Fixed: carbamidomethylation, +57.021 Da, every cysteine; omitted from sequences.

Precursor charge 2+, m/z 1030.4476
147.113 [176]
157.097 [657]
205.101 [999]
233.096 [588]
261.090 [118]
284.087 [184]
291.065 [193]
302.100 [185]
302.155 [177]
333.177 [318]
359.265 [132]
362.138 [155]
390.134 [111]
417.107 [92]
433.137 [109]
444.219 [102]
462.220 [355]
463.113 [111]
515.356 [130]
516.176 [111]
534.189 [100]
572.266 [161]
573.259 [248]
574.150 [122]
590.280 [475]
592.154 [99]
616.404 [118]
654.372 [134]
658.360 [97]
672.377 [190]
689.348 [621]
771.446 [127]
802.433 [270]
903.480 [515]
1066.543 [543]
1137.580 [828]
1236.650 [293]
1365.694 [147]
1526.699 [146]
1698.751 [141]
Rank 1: unknown

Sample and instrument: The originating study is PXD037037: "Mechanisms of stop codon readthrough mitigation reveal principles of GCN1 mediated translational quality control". Species in the dataset: Caenorhabditis elegans and Homo sapiens. enzyme=trypsin. Peptides were fragmented with HCD and the spectra were recorded on Q Exactive HF.